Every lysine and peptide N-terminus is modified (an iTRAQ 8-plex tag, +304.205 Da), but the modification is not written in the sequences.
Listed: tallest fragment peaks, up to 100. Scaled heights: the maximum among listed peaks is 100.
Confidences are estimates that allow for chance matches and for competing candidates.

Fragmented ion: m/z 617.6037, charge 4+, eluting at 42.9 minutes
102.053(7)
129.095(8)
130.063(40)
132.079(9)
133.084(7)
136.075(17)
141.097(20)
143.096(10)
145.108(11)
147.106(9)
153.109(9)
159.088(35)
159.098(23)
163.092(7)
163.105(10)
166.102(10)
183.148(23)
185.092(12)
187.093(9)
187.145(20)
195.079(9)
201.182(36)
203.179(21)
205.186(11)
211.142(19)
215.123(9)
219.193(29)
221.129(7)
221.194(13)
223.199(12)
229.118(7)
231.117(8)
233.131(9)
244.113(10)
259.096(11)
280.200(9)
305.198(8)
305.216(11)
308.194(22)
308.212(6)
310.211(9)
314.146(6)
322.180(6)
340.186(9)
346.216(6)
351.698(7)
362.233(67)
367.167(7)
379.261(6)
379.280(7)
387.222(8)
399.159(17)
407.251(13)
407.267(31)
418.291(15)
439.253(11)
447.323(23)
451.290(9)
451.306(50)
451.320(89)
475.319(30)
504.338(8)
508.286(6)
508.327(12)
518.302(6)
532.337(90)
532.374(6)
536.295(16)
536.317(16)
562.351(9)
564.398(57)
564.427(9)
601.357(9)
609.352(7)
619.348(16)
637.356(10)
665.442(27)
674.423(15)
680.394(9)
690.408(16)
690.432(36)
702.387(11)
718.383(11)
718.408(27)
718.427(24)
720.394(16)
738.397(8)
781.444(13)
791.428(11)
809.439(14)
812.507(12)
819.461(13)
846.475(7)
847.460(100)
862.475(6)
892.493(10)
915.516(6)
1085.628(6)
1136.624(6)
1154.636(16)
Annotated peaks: 451.320 y1 +K | 564.398 y2 +L | 665.442 y3 +T | 812.507 y4 +F | 362.233 b1 +G | 475.319 b2 +L | 532.337 b3 +G | 718.427 b4 +W | 847.460 b5 +E | 1154.636 b8 +PPI | 1136.624 b8-H2O | 447.323 a2 | 504.338 a3 | 819.461 a5 | 308.194 internal PPI | 310.211 internal PIV | 439.253 internal PIVE | 637.356 internal PPIVET | 102.053 Imm-E
Possible identities:
1) GLGWEPPIVETTAFTLK | firm
Modifications: only the fixed ones
Chemical formula: C102[13C]14H183N25[15N]2O31
Precursor mass error: -5.1 ppm
Share of listed intensity explained: 37%
Protein: GTPase (TEU_10385, A0A097QW51)
Organism: Thermococcus eurythermalis

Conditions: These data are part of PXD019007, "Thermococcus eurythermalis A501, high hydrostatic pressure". The sample originates from Thermococcus eurythermalis. Conditions of this sample: strain: A501; material: cells; medium: Thermococcales rich medium; genome: CP008887-CP008888. Proteins were subjected to digestion with trypsin. MS/MS acquired on TripleTOF 5600.